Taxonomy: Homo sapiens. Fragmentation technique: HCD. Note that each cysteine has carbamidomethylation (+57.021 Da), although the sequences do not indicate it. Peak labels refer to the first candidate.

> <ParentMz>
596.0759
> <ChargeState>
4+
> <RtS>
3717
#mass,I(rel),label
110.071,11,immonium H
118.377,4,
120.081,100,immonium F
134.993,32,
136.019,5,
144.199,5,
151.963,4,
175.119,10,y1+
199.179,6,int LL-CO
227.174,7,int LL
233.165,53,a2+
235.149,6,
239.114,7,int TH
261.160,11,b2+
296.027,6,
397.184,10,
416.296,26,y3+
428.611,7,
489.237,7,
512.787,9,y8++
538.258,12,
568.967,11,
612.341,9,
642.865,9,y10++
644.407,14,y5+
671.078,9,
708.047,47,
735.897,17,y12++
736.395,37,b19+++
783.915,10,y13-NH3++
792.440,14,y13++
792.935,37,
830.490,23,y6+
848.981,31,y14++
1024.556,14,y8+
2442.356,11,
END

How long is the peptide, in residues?
The peptide is 20 residues long.

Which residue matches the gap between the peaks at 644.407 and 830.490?
Here the gap is 186.083, a match for tryptophan (W) with its residue mass of 186.079.

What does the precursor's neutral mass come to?
The value is 2380.274 Da, the product of (m/z − 1.00728) and 4.

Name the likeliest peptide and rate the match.
FLADTHLLGEFLGHWLDKLR, probability 0.99

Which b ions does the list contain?
b2 and b19.

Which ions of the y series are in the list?
y1, y3, y5, y6, y8, y10, y12, y13 and y14.

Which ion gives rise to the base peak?
The peak at m/z 120.081 is the ion immonium F, which here means the immonium ion of phenylalanine.